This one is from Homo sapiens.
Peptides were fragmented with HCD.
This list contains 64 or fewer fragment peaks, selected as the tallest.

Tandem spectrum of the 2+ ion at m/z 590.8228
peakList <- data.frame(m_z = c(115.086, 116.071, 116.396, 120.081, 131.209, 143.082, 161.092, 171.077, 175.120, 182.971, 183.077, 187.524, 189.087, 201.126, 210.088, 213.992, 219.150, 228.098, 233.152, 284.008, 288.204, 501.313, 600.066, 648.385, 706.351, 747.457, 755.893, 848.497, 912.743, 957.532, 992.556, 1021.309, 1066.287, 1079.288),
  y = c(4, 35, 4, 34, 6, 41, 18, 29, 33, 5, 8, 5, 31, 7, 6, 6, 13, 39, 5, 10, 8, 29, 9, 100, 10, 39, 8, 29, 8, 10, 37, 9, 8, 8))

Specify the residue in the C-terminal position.
R (arginine).

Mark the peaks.
| m/z | ion |
|---|---|
| 175.12 | y1 +R |
| 288.20 | y2 +L |
| 501.31 | y4 +NV |
| 648.39 | y5 +F |
| 747.46 | y6 +V |
| 848.50 | y7 +T |
| 992.56 | y9 +GS |
| 189.09 | b2 +ST |
| 171.08 | b2-H2O |
| 228.10 | b3-H2O |
| 161.09 | a2 |
| 201.13 | internal-TV |
| 120.08 | imm(F) |

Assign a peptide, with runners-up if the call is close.
1. STGSTVFNVLR (prob. 99%)